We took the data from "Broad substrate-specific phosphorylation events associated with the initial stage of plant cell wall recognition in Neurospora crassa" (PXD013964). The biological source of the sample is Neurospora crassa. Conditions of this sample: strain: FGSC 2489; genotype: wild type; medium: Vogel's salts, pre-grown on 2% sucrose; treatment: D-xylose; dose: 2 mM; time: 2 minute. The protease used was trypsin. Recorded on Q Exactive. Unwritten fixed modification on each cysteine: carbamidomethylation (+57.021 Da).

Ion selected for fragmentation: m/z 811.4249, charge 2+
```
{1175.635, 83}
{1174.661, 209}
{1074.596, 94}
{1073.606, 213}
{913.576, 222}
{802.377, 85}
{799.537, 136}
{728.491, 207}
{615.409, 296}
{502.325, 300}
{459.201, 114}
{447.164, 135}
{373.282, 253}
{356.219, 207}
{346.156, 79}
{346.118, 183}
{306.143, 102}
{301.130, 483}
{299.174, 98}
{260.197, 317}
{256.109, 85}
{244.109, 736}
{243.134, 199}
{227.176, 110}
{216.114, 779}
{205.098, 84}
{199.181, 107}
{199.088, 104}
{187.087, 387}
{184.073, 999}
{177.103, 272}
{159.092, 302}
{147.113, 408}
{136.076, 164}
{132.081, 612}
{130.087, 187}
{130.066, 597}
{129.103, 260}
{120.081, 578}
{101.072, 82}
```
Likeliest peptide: GWGFTCNALLELLK - 99%
Modified residues: only the fixed ones
Elemental formula: C75H116N18O20S
Mass error: +1.1 ppm
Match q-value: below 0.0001
Source protein: Chromosome segregation protein Cse1 (NCU04104, Q1K6V2)
Protein positions: 858-871
Protein's organism: Neurospora crassa
Order not fixed by the main ion series: G1-W2
Assigned peaks:
216.11  a2
244.11  b2
120.08  imm. F
301.13  b3
147.11  y1
260.20  y2
159.09  imm. W
502.33  y4
615.41  y5
177.10  int GF-CO
129.10  y1-H2O
373.28  y3
913.58  y8
1073.61  y9
1174.66  y10
356.22  int LLE
728.49  y6
243.13  int LE
130.09  y1-NH3
346.12  int CNA
799.54  y7
447.16  int TCNA
459.20  int CNAL
227.18  int LL
199.18  int LL-CO
306.14  int GFT
299.17  int NAL
205.10  int GF